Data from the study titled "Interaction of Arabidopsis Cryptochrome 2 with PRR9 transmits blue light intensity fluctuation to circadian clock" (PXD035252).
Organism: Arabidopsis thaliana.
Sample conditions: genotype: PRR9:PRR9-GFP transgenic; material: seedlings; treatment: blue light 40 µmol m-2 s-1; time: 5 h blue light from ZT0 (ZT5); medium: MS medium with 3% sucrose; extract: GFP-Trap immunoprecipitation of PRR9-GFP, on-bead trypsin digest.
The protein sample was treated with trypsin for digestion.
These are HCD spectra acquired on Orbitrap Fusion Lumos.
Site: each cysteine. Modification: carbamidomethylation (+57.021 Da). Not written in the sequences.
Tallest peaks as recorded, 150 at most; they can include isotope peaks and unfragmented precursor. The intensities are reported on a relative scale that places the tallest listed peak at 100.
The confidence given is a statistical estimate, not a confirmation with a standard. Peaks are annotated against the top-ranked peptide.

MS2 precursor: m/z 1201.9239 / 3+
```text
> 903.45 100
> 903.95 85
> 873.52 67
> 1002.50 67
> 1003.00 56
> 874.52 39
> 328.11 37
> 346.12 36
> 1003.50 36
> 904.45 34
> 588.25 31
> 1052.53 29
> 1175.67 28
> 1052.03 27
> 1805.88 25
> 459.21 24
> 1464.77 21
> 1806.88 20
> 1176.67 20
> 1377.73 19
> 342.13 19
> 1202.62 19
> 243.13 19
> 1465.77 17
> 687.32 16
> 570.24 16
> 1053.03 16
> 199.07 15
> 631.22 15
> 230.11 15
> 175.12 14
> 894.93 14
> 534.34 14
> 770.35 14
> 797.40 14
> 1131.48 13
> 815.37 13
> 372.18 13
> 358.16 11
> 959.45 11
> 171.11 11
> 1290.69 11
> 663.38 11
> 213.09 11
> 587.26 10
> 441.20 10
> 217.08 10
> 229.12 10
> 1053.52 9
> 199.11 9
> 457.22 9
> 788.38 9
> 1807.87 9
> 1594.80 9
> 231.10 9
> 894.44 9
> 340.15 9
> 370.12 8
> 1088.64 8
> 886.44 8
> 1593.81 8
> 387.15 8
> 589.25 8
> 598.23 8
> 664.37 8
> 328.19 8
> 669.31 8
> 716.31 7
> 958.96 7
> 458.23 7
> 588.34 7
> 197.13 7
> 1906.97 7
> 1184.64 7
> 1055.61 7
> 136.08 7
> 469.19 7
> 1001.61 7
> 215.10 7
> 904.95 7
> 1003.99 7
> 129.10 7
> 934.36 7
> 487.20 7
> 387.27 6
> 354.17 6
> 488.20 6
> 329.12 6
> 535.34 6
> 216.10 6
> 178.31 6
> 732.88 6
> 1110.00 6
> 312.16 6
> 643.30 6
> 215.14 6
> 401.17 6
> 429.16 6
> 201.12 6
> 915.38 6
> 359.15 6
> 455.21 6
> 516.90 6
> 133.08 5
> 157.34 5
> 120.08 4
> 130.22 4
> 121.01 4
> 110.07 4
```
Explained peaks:
175.12 y1
387.27 y3
534.34 y4
663.38 y5
873.52 y7
1001.61 y8
1088.64 y9
1175.67 y10
588.34 y10^2
1290.69 y11
1377.73 y12
1464.77 y13
732.88 y13^2
1593.81 y14
797.40 y14^2
1805.88 y16
903.45 y16^2
1002.50 y18^2
1052.03 y19^2
217.08 b2
346.12 b3
459.21 b4
588.25 b5
687.32 b6
894.44 y16-H2O^2
894.93 y16-NH3^2
199.07 b2-H2O
328.11 b3-H2O
441.20 b4-H2O
570.24 b5-H2O
669.31 b6-H2O
770.35 b7-H2O
171.11 int. PT-CO
197.13 int. VP
199.11 int. PT
201.12 int. VT
213.09 int. PD
215.10 int. DV
215.14 int. EL-CO
229.12 int. EV
230.11 int. TQ
231.10 int. TE
243.13 int. EL
328.19 int. LDV
340.15 int. ELD-H2O
342.13 int. PDE
354.17 int. ELE-H2O
358.16 int. ELD
359.15 int. TQE
372.18 int. ELE
387.15 int. QEE
458.23 int. EVTQ
487.20 int. EELD
631.22 int. PDESSD
120.08 imm(F)
329.12 b3-H2O iso1
589.25 b5 iso1
874.52 y7 iso1
903.95 y16^2 iso1
904.45 y16^2 iso2
904.95 y16^2 iso3
1003.00 y18^2 iso1
1003.50 y18^2 iso2
1052.53 y19^2 iso1
1053.03 y19^2 iso2
1176.67 y10 iso1
1465.77 y13 iso1
1806.88 y16 iso1
1807.87 y16 iso2
ID: DTELEVTQEELDVVPTPDESSDSSKPIEFLVR
Confidence in the match: high
Precursor mass error: +3.8 ppm | Backbone bonds with an ion: 20 of 31 | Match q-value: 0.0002 | Neutral mass: 3602.750 Da | Residues the ladder does not order: D1-T2, T7-V13, P15-T16, P17-D18, P26-I27, L30-V31